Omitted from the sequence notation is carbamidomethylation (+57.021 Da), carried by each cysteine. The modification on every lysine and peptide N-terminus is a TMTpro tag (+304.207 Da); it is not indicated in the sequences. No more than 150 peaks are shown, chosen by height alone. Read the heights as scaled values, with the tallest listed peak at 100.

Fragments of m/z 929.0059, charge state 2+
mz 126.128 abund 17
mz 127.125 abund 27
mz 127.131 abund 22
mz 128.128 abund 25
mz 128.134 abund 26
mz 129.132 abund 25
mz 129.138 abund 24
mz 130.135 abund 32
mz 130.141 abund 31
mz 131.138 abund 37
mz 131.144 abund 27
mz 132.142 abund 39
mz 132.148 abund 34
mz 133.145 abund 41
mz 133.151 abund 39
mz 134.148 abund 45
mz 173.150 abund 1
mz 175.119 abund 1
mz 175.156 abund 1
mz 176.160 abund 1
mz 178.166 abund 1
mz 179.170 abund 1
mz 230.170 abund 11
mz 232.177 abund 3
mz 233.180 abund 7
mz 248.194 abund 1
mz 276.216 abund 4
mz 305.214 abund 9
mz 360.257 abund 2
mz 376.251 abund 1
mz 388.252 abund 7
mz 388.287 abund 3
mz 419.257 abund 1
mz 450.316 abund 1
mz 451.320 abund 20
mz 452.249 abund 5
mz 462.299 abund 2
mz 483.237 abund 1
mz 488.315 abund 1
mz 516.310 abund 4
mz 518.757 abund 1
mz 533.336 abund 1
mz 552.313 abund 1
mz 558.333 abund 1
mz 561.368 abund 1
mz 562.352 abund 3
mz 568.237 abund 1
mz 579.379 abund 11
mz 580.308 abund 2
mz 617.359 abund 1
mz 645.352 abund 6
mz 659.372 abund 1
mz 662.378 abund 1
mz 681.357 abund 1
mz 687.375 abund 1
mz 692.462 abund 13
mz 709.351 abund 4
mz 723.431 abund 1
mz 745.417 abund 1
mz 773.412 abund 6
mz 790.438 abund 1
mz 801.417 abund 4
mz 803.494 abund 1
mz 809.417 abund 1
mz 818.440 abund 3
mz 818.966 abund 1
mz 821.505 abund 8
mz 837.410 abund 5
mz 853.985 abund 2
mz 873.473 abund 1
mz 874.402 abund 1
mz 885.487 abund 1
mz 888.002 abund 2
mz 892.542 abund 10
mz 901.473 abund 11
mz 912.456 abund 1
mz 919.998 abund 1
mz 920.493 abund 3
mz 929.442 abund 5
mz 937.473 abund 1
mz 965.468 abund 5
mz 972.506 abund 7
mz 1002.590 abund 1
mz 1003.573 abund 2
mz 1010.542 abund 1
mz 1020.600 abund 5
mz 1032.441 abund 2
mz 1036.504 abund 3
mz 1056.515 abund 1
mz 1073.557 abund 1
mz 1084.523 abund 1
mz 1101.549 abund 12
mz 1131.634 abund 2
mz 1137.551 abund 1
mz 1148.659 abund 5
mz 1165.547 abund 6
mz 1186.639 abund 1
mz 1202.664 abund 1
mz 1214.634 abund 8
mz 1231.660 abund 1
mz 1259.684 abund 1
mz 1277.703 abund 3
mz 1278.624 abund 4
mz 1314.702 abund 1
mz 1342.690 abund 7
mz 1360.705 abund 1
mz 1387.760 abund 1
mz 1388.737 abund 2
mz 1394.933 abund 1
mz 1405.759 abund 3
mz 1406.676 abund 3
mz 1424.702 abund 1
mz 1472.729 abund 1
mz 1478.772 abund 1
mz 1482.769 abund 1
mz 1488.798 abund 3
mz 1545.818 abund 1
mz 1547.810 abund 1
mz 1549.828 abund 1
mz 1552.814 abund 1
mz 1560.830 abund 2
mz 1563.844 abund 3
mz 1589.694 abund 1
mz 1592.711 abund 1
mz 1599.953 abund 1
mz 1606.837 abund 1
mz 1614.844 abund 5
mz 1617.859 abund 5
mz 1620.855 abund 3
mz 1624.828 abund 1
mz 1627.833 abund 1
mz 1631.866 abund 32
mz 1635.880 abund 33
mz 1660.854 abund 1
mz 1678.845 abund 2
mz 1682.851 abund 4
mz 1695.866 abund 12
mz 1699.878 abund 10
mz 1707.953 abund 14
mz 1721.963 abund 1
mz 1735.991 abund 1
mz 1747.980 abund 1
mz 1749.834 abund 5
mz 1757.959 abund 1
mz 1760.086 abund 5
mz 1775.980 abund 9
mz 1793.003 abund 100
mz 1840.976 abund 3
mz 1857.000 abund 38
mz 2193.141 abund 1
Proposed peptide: M(ox)QEQQAELQK (0.99)
PTMs: oxidation on M1; Elemental formula: C66[13C]14H135N17[15N]4O26S; Cleavages seen: 9 of 9; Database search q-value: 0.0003; From protein: Dynactin subunit 1 (DCTN1, A0A9F5JBJ0); Order not fixed by the main ion series: none
Ions assigned: reporter at 126.128, reporter at 127.125, reporter at 127.131, reporter at 128.128, reporter at 128.134, reporter at 129.132, reporter at 129.138, reporter at 130.135, reporter at 130.141, reporter at 131.138, reporter at 131.144, reporter at 132.142, reporter at 132.148, reporter at 133.145, reporter at 133.151, reporter at 134.148, tag ion at 305.214, y1 at 451.320, b1 at 452.249, b2-CH4SO at 516.310, a2 at 552.313, y2-H2O at 561.368, y2-NH3 at 562.352, y2 at 579.379, b2 at 580.308, b3-CH4SO at 645.352, a3 at 681.357, y3 at 692.462, b3 at 709.351, b4-CH4SO at 773.412, y4-H2O at 803.494, a4 at 809.417, y4 at 821.505, b4 at 837.410, y5 at 892.542, b5-CH4SO at 901.473, parent-H2O²⁺ at 919.998, parent-NH3²⁺ at 920.493, a5 at 937.473, b5 at 965.468, b6-CH4SO at 972.506, y6-H2O at 1002.590, y6-NH3 at 1003.573, y6 at 1020.600, b6 at 1036.504, b7-CH4SO at 1101.549, y7-NH3 at 1131.634, a7 at 1137.551, y7 at 1148.659, b7 at 1165.547, b8-CH4SO at 1214.634, y8-H2O at 1259.684, y8 at 1277.703, b8 at 1278.624, b9-CH4SO at 1342.690, y9-H2O at 1387.760, y9-NH3 at 1388.737, y9 at 1405.759, parent at 1857.000

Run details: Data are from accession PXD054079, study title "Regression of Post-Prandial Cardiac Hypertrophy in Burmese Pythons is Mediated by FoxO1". The sample was taken from Python bivittatus. Ventricle lysed in SDS buffer, reduced/alkylated, SP3 digestion with Lys-C/trypsin, TMTpro 16-plex labelling, high-pH reversed-phase fractionation into 12 fractions, nano C18 LC on Q Exactive HF-X, HCD MS2 data-dependent top-15. Recorded for this sample: material: heart ventricle tissue; mixed: pooled feeding timepoints (TMT multiplex). Protein cleavage by trypsin. Measurements were performed with Q Exactive HF-X as the instrument. These are deconvoluted peaks, so an ion of higher charge, the precursor included, can appear at its 1+ m/z.